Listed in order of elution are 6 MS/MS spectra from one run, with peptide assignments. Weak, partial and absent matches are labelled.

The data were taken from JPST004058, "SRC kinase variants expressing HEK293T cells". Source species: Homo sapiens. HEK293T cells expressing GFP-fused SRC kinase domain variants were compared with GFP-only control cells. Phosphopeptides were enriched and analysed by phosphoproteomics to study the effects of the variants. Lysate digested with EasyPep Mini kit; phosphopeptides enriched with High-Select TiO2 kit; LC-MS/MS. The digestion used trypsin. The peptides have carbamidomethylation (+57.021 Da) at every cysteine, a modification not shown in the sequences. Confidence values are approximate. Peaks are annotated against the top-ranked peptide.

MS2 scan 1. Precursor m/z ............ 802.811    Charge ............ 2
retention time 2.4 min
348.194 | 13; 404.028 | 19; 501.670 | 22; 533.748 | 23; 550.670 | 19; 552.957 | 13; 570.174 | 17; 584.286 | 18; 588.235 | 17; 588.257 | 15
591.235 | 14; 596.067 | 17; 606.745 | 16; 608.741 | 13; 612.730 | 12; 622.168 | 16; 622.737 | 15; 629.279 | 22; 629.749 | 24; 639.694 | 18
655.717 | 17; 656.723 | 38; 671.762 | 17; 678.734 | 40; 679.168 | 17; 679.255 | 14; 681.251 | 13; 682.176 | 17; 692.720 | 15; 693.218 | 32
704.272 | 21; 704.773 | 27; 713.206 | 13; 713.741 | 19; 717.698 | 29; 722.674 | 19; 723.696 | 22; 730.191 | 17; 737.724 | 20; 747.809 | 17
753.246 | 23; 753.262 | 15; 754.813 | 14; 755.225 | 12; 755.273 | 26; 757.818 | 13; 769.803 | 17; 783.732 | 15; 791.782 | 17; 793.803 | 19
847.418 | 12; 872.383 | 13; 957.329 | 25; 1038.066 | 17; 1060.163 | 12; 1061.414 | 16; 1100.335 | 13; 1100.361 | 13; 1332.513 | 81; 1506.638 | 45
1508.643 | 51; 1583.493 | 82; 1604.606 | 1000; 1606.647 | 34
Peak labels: 588.235 [b5]; 755.225 [b6 +S[Phospho]]; 1100.361 [b9 +SEE]; 550.670 [b9++]; 570.174 [b10-H2O++]; 656.723 [b12-NH3++]; 793.803 [precursor-H2O++]; 1604.606 [precursor]
Likeliest peptide: DSDRNS[Phospho]SEEGTAEK, very weak, 35%; DSDRNSS[Phospho]EEGTAEK, very weak, 15%; DS[Phospho]DRNSSEEGTAEK, very weak, 5%
Same sequence; the site is what is uncertain.
Observed mass: 1603.607 Da

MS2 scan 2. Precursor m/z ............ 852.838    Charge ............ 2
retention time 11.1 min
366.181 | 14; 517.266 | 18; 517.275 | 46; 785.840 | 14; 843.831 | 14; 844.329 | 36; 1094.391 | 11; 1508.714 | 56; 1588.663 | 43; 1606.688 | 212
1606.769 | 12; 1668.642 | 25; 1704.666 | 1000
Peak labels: 517.275 [y5]; 1094.391 [y9]; 366.181 [b3 +HEV]; 843.831 [precursor-H2O++]; 844.329 [precursor-NH3++]; 1704.666 [precursor]
Likeliest peptide: HEVSASTQS[Phospho]T[Phospho]PASSR, very weak, 25%; HEVSAST[Phospho]QST[Phospho]PASSR, very weak, 10%; HEVSAST[Phospho]QS[Phospho]TPASSR, very weak, 5%
Same sequence; the site is what is uncertain.
Observed mass: 1703.661 Da

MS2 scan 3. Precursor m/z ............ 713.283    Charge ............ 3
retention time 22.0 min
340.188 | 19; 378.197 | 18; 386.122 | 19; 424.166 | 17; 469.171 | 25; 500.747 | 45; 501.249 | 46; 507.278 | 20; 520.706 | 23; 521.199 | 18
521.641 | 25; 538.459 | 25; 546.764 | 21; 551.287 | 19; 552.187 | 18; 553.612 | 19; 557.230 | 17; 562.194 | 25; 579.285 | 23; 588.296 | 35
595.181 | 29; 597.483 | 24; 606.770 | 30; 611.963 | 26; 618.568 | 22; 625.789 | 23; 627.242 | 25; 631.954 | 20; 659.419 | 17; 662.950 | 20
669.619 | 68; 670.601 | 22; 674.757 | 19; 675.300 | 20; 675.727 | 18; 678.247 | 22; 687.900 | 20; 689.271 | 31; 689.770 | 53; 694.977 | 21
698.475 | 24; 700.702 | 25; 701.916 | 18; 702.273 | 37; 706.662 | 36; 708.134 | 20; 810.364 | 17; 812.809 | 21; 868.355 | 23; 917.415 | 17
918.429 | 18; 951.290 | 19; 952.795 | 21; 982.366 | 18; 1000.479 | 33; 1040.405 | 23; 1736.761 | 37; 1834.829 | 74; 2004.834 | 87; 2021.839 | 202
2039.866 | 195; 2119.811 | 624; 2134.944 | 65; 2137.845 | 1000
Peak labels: 588.296 [y4]; 1000.479 [y8]; 500.747 [y8++]; 868.355 [y14++]; 670.601 [y16+++ +NC]; 675.727 [b11++]; 982.366 [b16++]; 1040.405 [b9-H3PO4]; 520.706 [b9-H3PO4++]; 2137.845 [precursor]; 501.249 [y8++ iso1]
Likeliest peptide: QNCSQHESS[Phospho]PDISHFER, weak, 50%; QNCSQHES[Phospho]SPDISHFER, very weak, 25%; QNCS[Phospho]QHESSPDISHFER, very weak, 15%
Same sequence; the site is what is uncertain.
Observed mass: 2136.827 Da

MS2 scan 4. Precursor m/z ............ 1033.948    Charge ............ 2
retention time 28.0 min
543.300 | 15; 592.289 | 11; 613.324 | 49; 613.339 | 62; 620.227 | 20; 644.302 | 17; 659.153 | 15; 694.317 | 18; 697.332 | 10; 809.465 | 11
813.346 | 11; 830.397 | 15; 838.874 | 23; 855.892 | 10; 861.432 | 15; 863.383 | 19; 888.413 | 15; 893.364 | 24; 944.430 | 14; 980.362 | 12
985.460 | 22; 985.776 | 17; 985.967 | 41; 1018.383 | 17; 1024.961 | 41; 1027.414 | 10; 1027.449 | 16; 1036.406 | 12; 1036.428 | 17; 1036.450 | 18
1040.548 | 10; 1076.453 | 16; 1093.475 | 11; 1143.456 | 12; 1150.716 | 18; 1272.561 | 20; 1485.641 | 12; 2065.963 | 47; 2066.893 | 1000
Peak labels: 1027.414 [y9]; 697.332 [b6]; 1272.561 [y12-H3PO4]; 694.317 [y13-H3PO4++]; 2066.893 [precursor]
Likeliest peptide: TMIVHDDVESEPAMT[Phospho]PSK, very weak, 30%; TMIVHDDVES[Phospho]EPAMTPSK, very weak, 15%; TMIVHDDVESEPAMTPS[Phospho]K, very weak, 15%
Same sequence; the site is what is uncertain.
Observed mass: 2065.881 Da

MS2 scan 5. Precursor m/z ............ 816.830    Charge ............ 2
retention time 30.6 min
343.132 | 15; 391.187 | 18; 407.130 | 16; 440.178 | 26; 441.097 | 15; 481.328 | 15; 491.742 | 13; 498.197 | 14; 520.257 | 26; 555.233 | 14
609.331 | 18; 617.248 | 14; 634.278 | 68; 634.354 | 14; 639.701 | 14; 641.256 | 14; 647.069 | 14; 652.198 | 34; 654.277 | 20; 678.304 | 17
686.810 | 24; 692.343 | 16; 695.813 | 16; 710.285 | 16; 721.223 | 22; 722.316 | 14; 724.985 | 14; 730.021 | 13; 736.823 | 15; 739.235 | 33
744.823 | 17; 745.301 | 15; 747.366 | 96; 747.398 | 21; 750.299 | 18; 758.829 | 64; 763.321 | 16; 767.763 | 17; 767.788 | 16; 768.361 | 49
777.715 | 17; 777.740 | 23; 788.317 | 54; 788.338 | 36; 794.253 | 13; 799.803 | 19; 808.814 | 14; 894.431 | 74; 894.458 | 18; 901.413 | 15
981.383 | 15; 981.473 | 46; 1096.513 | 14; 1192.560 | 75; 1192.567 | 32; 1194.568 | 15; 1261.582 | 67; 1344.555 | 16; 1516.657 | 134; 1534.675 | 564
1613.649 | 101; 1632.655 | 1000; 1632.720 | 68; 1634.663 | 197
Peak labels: 391.187 [y3 +ESR]; 634.278 [y5 +DQ]; 747.366 [y6 +L]; 894.431 [y7 +F]; 981.473 [y8 +S]; 1192.560 [y10 +PN]; 788.317 [y13++ +SES[Phospho]]; 441.097 [b4]; 652.198 [b6 +PN]; 739.235 [b7 +S]; 617.248 [y5-NH3]; 1261.582 [y11-H3PO4]; 695.813 [y12-H3PO4++]; 343.132 [b4-H3PO4]; 440.178 [b5-H3PO4]; 641.256 [b7-H3PO4]; 721.223 [b7-H2O]; 901.413 [b9-H3PO4]; 981.383 [b9-H2O]; 1632.655 [precursor]
Likeliest peptide: GSES[Phospho]PNSFLDQESR, very strong, 99%
Intensity explained: 49% | Observed mass: 1631.645 Da | Order not shown by the fragments: S2-S4, P5-N6, D10-Q11, E12-R14

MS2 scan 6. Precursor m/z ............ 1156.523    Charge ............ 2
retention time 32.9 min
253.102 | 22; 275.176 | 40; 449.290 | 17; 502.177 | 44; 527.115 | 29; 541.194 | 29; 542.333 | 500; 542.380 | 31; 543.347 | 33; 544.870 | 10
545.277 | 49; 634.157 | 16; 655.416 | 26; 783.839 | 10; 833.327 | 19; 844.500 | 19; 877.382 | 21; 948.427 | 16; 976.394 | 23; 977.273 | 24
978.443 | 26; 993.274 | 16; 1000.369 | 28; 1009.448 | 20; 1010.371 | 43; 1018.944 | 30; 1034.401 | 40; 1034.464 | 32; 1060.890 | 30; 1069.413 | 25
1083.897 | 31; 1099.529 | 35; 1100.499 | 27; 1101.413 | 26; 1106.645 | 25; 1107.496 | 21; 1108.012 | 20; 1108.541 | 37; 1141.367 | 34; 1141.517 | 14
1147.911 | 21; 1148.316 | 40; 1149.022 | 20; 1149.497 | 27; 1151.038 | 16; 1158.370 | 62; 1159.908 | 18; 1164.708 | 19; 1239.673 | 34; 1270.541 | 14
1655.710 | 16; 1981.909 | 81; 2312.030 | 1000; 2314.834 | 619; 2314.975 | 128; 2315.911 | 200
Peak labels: 275.176 [y2 +QK]; 542.333 [y5 +PGI]; 655.416 [y6 +I]; 1239.673 [y12]; 1009.448 [y18-H2O++]; 2312.030 [precursor]
Likeliest peptide: YLQEEENS[Phospho]PPSDSTIPGIQK, very weak, 35%; YLQEEENSPPSDS[Phospho]TIPGIQK, very weak, 10%; YLQEEENSPPS[Phospho]DSTIPGIQK, very weak, 5%
Same sequence; the site is what is uncertain.
Observed mass: 2311.031 Da